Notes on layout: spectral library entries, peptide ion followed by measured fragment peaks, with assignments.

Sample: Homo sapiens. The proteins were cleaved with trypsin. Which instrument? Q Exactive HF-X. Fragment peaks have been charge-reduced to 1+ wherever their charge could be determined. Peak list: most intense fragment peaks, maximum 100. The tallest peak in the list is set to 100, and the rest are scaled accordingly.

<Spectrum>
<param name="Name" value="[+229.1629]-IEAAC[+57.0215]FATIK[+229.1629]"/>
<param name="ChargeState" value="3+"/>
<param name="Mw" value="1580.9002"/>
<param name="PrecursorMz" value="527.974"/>
<mzs>100.076 102.055 103.054 110.071 116.016 120.081 133.043 136.076 159.092 167.082 167.093 169.134 173.092 173.150 175.119 176.160 181.097 187.144 188.160 191.118 197.129 212.103 215.139 223.155 230.170 235.144 244.093 248.181 251.151 280.111 302.150 306.156 315.259 341.146 346.224 376.276 377.239 386.260 386.297 401.213 419.240 443.282 444.302 464.345 472.297 489.360 499.343 515.340 522.307 535.308 543.334 572.399 586.376 590.408 600.393 614.370 628.341 631.399 643.434 661.445 682.920 683.392 685.500 700.513 722.356 746.407 774.402 790.505 795.389 796.488 799.582 808.514 813.515 813.596 874.540 893.475 900.628 921.470 926.602 928.625 945.583 985.646 992.509 1039.682 1046.623 1054.721 1074.620 1075.543 1094.710 1122.704 1145.658 1176.742 1223.752 1228.791 1251.748 1318.833 1344.832 1364.835 1424.774 1582.915</mzs>
<intensities>3 7 3 56 5 100 31 4 4 3 2 2 3 3 12 2 2 8 2 3 4 10 3 2 44 6 3 5 4 5 2 6 5 9 2 76 3 3 2 3 3 3 3 2 19 32 2 5 3 4 44 2 8 36 3 56 3 4 13 13 4 37 12 2 8 15 40 3 3 5 2 3 24 5 3 2 3 5 9 14 4 29 2 5 4 7 16 2 25 15 7 5 5 7 16 3 7 2 2 6</intensities>
<ann>"" "imm(E)" "" "" "" "imm(F)" "imm(C(cam))" "" "" "" "" "" "int. AT" "" "" "" "" "int. TI-CO" "" "" "int. TI-H2O" "" "int. TI" "" "intact tag" "" "" "" "" "" "" "" "a1+" "" "" "y1+" "" "" "" "" "" "" "a2+" "" "b2+" "y2+" "" "a3+" "" "" "b3+" "y3-H2O+" "a4+" "y3+" "" "b4+" "" "" "y4-H2O+" "y4+" "" "" "" "" "" "a5+" "b5+" "y5-H2O+" "" "" "" "y5+" "" "" "" "a6+" "" "b6+" "" "" "" "" "b7+" "" "" "" "" "b8-H2O+" "" "" "" "" "" "" "" "" "" "" "" ""</ann>
</Spectrum>
Certainty: 0.99

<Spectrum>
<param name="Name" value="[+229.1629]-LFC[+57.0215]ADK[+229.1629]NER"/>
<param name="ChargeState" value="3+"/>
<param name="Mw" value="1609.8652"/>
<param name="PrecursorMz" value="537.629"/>
<mzs>101.071 102.055 110.071 112.087 115.087 116.016 116.071 120.081 133.043 136.076 157.109 158.093 159.134 165.102 173.150 175.119 175.157 176.160 178.053 183.113 186.153 188.160 210.025 212.103 217.134 229.167 230.170 240.098 241.082 245.129 248.181 269.125 276.166 294.218 294.719 315.259 330.271 331.195 336.762 343.254 350.759 353.182 373.187 376.276 381.265 401.178 413.735 415.286 416.272 429.301 431.303 432.312 447.315 458.823 472.821 490.323 507.351 528.371 542.388 544.388 545.395 559.346 559.434 561.283 573.357 587.430 617.336 620.347 650.353 654.364 673.520 701.516 721.392 761.519 769.573 775.462 789.517 798.568 807.545 817.482 836.418 915.567 917.643 919.543 945.636 962.663 1045.702 1074.662 1112.504 1193.678 1268.627 1283.612 1294.620 1298.621 1299.638 1302.631 1381.711 1436.745 1438.731 1454.752</mzs>
<intensities>9 11 31 12 4 3 10 21 9 8 4 7 4 3 7 52 3 5 23 3 6 9 5 12 8 6 100 13 3 5 4 5 6 8 8 12 3 3 13 20 14 5 5 18 5 4 12 5 5 3 7 11 5 9 7 15 4 8 4 4 14 5 10 4 10 8 3 5 6 3 18 34 4 4 4 37 4 11 4 3 14 4 74 15 33 35 44 89 8 12 21 4 6 7 12 4 9 10 7 85</intensities>
<ann>"" "imm(E)" "" "imm(R-NH3)" "" "" "" "imm(F)" "imm(C(cam))" "" "y1-H2O+" "y1-NH3+" "" "" "" "y1+" "" "" "" "" "" "" "" "" "" "" "intact tag" "" "" "" "" "" "" "" "" "a1+" "" "" "" "b1+" "" "" "" "" "" "y3-NH3+" "" "" "" "" "" "" "" "" "" "b2+" "" "" "" "" "" "" "" "y7++" "" "" "" "" "b3+" "b7++" "" "" "b4+" "" "" "y4+" "" "" "" "" "b5+" "" "" "" "" "" "" "" "" "b6+" "y8+" "" "" "" "" "" "" "" "" ""</ann>
</Spectrum>
Certainty: 0.99

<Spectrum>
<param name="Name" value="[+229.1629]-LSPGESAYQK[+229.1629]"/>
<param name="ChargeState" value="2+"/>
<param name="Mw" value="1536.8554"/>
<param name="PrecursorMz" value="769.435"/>
<mzs>112.050 113.115 116.179 123.470 135.651 136.062 136.076 153.594 155.082 171.076 173.150 175.119 176.159 187.525 213.602 213.611 216.155 230.170 248.181 273.212 284.124 303.177 314.072 315.258 343.254 353.708 376.275 402.291 405.251 405.273 430.286 481.286 503.257 504.334 511.214 531.809 535.217 554.794 588.352 605.690 629.885 633.583 667.397 689.321 705.377 710.406 713.405 737.401 738.433 754.384 754.432 760.433 771.496 780.458 800.433 811.404 825.467 858.498 871.474 875.419 985.538 989.559 1011.530 1034.533 1065.580 1090.608 1108.583 1131.623 1162.587 1195.618 1203.693 1331.750 1360.451 1362.717 1363.593 1379.734 1382.742 1537.862</mzs>
<intensities>3 7 1 1 1 5 2 1 2 1 4 4 3 1 10 15 2 43 1 2 4 3 1 9 23 1 14 6 3 2 20 2 6 8 1 3 2 2 2 3 1 1 5 2 12 2 4 2 3 1 2 3 1 2 3 3 6 2 3 3 1 5 3 3 2 8 25 1 3 13 8 8 1 1 1 12 16 100</intensities>
<ann>"" "" "" "" "" "" "imm(Y)" "" "" "" "" "" "" "" "" "" "" "intact tag" "" "" "int. PGE" "" "" "a1+" "b1+" "" "y1+" "a2+" "" "" "b2+" "" "" "y2+" "" "" "" "y8++" "" "" "" "" "y3+" "" "" "" "b5+" "" "y4+" "" "" "p-H2O++" "" "" "b6+" "" "y5+" "" "b7+" "" "" "" "y7+" "b8+" "" "" "y8+" "" "b9+" "y9+" "" "" "" "" "" "" "" "p+"</ann>
</Spectrum>
Certainty: 0.99

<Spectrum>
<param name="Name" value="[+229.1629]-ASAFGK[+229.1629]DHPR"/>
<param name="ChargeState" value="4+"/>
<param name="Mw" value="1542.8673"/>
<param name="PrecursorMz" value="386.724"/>
<mzs>110.071 111.055 112.087 114.066 115.087 116.071 120.081 156.102 157.133 158.093 159.092 173.150 175.119 175.156 186.153 187.108 188.160 205.119 212.629 214.017 225.098 229.130 229.167 230.170 246.157 255.146 272.172 273.212 294.218 301.207 303.223 313.244 315.739 331.131 345.225 351.230 360.244 367.229 370.229 376.276 407.771 408.273 409.231 431.283 433.298 457.808 458.309 459.277 465.801 473.291 492.804 493.329 494.310 513.335 530.316 530.350 532.334 543.306 544.329 546.333 559.433 573.336 631.424 660.481 677.381 688.474 702.455 730.489 771.512 789.524 817.519 843.506 845.498 847.504 849.526 851.520 876.556 886.543 886.611 904.551 938.538 996.605 1000.630 1003.634 1013.616 1032.630 1135.649 1159.757 1216.756 1370.873</mzs>
<intensities>32 1 3 1 2 3 18 3 1 7 2 1 26 1 2 1 3 1 1 5 1 4 1 53 2 3 9 2 3 5 2 2 3 4 2 5 3 3 2 12 2 15 7 5 13 11 13 9 6 2 3 4 2 9 3 12 2 1 4 6 4 4 1 1 1 1 33 2 2 7 13 3 1 4 4 2 13 3 9 12 7 1 17 73 10 1 2 100 1 5</intensities>
<ann>"imm(H)" "" "imm(R-NH3)" "" "" "" "imm(F)" "" "" "y1-NH3+" "" "" "y1+" "" "" "" "" "y3++" "" "" "" "" "" "intact tag" "" "y2-NH3+" "y2+" "a1+" "" "b1+" "" "" "" "" "" "" "a2+" "" "b2-H2O+" "" "" "" "y3+" "a3+" "" "" "" "b3+" "" "" "" "" "" "" "" "" "" "y7++" "" "" "" "" "" "" "" "" "" "" "" "" "" "" "" "" "" "" "" "" "" "" "y6+" "" "" "" "" "" "b7+" "" "" ""</ann>
</Spectrum>
Certainty: 0.99

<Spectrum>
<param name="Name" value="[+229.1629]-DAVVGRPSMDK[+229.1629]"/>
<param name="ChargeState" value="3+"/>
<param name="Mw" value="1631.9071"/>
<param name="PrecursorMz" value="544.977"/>
<mzs>110.071 112.087 115.087 158.093 172.108 175.119 175.156 188.160 197.103 213.150 215.114 227.103 230.170 248.181 289.207 302.146 317.202 319.173 340.187 345.197 376.276 416.234 491.303 513.335 515.304 543.298 614.372 622.344 656.382 657.385 688.420 709.376 770.469 771.434 772.439 799.499 806.429 810.468 827.494 859.471 914.491 931.504 932.510 1058.623 1070.623 1088.632 1257.646 1275.657 1288.726 1320.663 1324.675 1403.752 1436.746 1457.766 1459.768 1476.793</mzs>
<intensities>2 2 2 3 1 5 2 1 1 2 2 1 16 2 5 3 9 1 2 3 8 3 2 1 8 7 3 2 3 6 2 3 2 2 9 1 8 2 5 3 1 2 23 2 4 100 4 4 6 1 1 2 3 1 2 25</intensities>
<ann>"" "imm(R-NH3)" "" "" "" "" "" "" "" "" "" "" "intact tag" "" "" "" "a1+" "" "" "b1+" "y1+" "b2+" "y2+" "" "b3+" "" "b4+" "y3+" "" "" "" "y4+" "" "" "" "a6+" "y5+" "b6-NH3+" "b6+" "" "" "" "" "" "" "" "b10+" "" "y10+" "" "" "" "" "" "" ""</ann>
</Spectrum>
Certainty: 0.99